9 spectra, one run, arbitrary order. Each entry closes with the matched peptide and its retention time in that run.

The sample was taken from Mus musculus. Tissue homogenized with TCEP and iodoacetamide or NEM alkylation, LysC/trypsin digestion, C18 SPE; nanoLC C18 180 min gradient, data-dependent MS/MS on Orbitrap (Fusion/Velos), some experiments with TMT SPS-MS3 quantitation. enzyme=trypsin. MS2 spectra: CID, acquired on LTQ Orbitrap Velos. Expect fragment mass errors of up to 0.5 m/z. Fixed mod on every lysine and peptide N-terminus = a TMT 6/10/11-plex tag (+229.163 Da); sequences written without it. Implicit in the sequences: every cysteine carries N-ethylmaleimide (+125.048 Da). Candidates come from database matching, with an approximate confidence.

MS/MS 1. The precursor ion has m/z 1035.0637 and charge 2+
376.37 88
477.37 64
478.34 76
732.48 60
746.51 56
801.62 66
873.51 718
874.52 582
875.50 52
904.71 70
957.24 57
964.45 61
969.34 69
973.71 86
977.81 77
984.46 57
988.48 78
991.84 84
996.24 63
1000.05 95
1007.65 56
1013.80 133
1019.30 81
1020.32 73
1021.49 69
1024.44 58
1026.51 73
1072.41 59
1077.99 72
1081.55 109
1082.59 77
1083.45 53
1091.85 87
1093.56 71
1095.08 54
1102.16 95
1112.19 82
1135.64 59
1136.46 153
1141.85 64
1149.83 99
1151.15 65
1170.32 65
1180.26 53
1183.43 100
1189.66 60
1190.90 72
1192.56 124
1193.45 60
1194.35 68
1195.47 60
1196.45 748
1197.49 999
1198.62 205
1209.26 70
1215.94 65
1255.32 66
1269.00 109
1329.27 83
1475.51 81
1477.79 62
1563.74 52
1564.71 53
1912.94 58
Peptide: FESFCLDPSLVTK
Probability: 99%
Identified fragments:
376.37	y1
477.37	y2
478.34	a2
873.51	y6
988.48	y7
1081.55	b6
1082.59	b6 isotope
1196.45	b7
1475.51	b10-H2O
1563.74	y11
RT (min): 119.7

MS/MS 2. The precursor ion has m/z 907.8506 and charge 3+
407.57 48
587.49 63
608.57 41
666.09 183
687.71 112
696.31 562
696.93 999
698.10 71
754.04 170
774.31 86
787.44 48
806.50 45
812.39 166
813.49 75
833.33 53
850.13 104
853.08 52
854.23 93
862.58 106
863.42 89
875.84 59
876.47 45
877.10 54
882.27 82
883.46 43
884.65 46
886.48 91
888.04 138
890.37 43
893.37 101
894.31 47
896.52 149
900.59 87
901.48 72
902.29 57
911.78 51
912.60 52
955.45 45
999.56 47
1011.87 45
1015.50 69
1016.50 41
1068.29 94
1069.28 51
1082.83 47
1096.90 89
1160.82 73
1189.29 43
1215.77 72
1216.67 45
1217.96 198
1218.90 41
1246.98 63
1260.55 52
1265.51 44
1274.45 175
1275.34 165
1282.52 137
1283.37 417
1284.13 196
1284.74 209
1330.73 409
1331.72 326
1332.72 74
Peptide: KLLVSSEDYGRDLTGVQNLR
Probability: 99%
Identified fragments:
587.49	b1
666.09	b8++
696.31	y12++
754.04	y13++
774.31	b17+++
787.44	y7
812.39	b18+++
850.13	b19+++
854.23	b11++
896.52	y16-H2O++
900.59	y8
911.78	b12++
912.60	b4
999.56	b5
1015.50	y9
1016.50	y9 isotope
1068.29	y19++
1096.90	b16++
1160.82	b17++
1215.77	b7
1216.67	b7 isotope
1217.96	b18++
1274.45	b19++
1330.73	b8
1331.72	b8 isotope
RT (min): 52.4

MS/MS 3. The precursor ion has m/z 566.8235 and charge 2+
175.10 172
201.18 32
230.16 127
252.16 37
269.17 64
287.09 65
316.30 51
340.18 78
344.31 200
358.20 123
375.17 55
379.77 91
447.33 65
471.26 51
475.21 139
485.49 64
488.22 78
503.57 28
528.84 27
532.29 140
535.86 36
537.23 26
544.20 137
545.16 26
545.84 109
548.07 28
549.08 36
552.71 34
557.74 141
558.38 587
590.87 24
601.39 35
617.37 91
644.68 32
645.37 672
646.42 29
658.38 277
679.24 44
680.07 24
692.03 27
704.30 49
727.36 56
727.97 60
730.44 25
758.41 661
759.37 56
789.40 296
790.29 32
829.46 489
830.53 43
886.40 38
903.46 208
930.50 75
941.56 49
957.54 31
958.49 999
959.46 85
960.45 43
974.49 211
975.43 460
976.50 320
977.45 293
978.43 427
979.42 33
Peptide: NMGIIAER
Probability: 99%
Identified fragments:
175.10	y1
287.09	y2-NH3
316.30	a1
344.31	b1
358.20	y3-NH3
375.17	y3
447.33	a2
471.26	y4-NH3
475.21	b2
488.22	y4
532.29	b3
557.74	prec-H2O++
601.39	y5
617.37	a4
645.37	b4
646.42	b4 isotope
658.38	y6
730.44	a5
758.41	b5
759.37	b5 isotope
789.40	y7
790.29	y7 isotope
829.46	b6
830.53	b6 isotope
930.50	a7
941.56	b7-NH3
958.49	b7
959.46	b7 isotope
RT (min): 23.5

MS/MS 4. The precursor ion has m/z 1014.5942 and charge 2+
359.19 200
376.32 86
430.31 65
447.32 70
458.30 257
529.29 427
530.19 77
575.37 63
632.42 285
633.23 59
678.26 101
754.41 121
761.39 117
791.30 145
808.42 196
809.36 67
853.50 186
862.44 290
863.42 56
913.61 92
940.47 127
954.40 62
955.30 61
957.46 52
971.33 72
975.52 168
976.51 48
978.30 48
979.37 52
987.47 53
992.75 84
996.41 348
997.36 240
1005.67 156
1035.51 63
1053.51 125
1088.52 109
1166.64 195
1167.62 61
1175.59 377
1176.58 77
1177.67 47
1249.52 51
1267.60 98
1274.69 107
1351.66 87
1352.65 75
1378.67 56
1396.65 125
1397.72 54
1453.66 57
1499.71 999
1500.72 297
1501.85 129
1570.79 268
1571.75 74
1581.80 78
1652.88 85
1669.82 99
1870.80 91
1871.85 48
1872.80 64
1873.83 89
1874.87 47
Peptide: EVAPQVSLLTEGGAAK
Probability: 99%
Identified fragments:
359.19	b1
376.32	y1
447.32	y2
458.30	b2
529.29	b3
530.19	b3 isotope
575.37	y4
632.42	y5
633.23	y5 isotope
754.41	b5
761.39	y6
853.50	b6
862.44	y7
863.42	y7 isotope
940.47	b7
957.46	y8-H2O
975.52	y8
976.51	y8 isotope
1005.67	prec-H2O++
1035.51	b8-H2O
1053.51	b8
1088.52	y9
1166.64	b9
1167.62	b9 isotope
1175.59	y10
1176.58	y10 isotope
1267.60	b10
1274.69	y11
1378.67	b11-H2O
1396.65	b11
1397.72	b11 isotope
1453.66	b12
1499.71	y13
1500.72	y13 isotope
1570.79	y14
1571.75	y14 isotope
1581.80	b14
1652.88	b15
1669.82	y15
RT (min): 61.6

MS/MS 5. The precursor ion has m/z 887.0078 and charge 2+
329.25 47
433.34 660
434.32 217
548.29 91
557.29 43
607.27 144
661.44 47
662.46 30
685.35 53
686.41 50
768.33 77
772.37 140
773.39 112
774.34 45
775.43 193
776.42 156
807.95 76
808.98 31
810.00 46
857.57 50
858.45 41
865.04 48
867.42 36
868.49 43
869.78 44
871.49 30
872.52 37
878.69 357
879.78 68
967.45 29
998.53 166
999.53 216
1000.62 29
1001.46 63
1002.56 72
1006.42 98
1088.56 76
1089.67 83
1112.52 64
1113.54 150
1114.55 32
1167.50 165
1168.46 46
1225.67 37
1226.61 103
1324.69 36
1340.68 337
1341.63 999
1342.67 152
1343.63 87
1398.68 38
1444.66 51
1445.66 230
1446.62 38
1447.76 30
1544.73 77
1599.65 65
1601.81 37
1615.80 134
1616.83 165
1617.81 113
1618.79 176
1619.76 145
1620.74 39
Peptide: VCQSLINLDGK
Probability: 99%
Identified fragments:
329.25	b1
433.34	y2
434.32	y2 isotope
548.29	y3
557.29	b2
661.44	y4
685.35	b3
772.37	b4
775.43	y5
867.42	b5-H2O
868.49	b5-NH3
871.49	y6-NH3
998.53	b6
1001.46	y7
1088.56	y8
1112.52	b7
1225.67	b8
1340.68	b9
1444.66	y10
RT (min): 77.6

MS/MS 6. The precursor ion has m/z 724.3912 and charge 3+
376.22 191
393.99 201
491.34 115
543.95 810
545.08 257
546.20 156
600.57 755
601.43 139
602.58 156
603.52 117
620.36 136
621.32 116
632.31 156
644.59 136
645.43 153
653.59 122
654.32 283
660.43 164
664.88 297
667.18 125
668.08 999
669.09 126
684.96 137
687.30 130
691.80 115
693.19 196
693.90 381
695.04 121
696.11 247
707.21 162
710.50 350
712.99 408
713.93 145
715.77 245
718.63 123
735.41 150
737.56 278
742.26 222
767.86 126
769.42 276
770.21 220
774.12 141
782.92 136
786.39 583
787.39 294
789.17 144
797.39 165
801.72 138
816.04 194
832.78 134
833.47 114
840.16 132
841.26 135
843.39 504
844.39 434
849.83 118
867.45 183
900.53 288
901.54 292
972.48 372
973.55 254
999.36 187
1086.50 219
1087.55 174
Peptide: VMQVVNWLEGPGSEQLR
Probability: 99%
Identified fragments:
600.57	b8++
632.31	y5
664.88	b9++
687.30	b4
718.63	prec-H2O+++
769.42	b5-NH3 or y7-NH3
786.39	y7 or b5
843.39	y8
900.53	b6
972.48	y9
973.55	y9 isotope
1086.50	b7
1087.55	b7 isotope
RT (min): 111.4

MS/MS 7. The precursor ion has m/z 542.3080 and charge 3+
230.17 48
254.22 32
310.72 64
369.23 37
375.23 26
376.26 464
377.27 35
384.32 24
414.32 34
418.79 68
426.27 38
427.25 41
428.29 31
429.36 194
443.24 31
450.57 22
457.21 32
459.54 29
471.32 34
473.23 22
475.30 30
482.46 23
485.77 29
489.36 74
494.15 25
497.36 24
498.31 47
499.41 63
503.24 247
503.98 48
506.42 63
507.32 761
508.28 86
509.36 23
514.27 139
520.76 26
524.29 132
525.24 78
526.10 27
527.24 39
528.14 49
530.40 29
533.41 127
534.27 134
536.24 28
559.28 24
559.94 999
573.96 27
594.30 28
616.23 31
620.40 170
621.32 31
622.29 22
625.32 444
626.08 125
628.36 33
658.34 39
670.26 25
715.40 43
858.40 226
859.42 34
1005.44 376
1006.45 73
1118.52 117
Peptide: GLVEDDFLMK
Probability: 99%
Identified fragments:
310.72	y3++
376.26	y1
377.27	y1 isotope
471.32	a3
503.24	b7++
507.32	y2
508.28	y2 isotope
559.94	b8++
620.40	y3
621.32	y3 isotope
625.32	b9++
628.36	b4
858.40	b6
859.42	b6 isotope
1005.44	b7
1006.45	b7 isotope
1118.52	b8
RT (min): 76.8

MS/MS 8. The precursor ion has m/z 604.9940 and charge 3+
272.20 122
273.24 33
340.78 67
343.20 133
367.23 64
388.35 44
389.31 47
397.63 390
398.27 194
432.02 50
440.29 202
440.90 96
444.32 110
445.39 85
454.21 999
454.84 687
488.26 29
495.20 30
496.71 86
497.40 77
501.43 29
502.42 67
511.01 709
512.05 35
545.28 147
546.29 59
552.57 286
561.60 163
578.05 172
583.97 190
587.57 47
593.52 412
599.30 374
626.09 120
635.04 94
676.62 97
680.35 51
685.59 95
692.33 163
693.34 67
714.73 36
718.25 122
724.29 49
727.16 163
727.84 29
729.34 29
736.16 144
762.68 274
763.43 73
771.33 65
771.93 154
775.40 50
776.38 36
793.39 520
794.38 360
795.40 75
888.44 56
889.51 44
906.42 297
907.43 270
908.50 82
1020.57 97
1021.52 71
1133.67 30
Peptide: HQGQNLLTM[Oxidation]TTAPR
Probability: 99%
Identified fragments:
272.20	y2
340.78	b4++
343.20	y3
367.23	b1
397.63	y7++ or b5++
444.32	y4
454.21	y8++ or b6++
495.20	b2
511.01	b7++
545.28	y5
546.29	y5 isotope
561.60	b8++
599.30	prec-H2O+++
635.04	b9++
680.35	b4
685.59	b10++
692.33	y6
693.34	y6 isotope
736.16	b11++
771.33	b12++
775.40	y7-H2O
793.39	y7
888.44	y8-H2O
906.42	y8
1020.57	b7
1021.52	b7 isotope
1133.67	y10
RT (min): 19.3

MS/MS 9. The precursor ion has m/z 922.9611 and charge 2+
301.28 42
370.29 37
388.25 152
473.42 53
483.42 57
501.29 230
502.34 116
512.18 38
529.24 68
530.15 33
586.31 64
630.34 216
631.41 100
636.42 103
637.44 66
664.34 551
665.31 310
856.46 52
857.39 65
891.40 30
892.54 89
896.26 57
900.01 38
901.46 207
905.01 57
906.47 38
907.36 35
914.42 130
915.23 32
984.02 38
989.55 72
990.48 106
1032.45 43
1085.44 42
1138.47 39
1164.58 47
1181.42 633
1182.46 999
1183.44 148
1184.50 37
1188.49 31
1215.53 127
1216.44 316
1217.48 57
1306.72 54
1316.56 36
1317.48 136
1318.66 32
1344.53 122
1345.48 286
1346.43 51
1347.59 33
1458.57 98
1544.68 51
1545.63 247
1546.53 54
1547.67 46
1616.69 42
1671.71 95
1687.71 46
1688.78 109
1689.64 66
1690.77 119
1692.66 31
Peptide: ASLYPCPETPQER
Probability: 99%
Identified fragments:
301.28	b1
370.29	b2-H2O
388.25	b2
473.42	a3
483.42	b3-H2O
501.29	b3
512.18	y4-NH3
529.24	y4
630.34	y5
631.41	y5 isotope
636.42	a4
664.34	b4
665.31	b4 isotope
856.46	y7
989.55	b6
1164.58	y9-NH3
1181.42	y9
1215.53	b8
1316.56	b9
1344.53	y10
1544.68	y12
RT (min): 39.2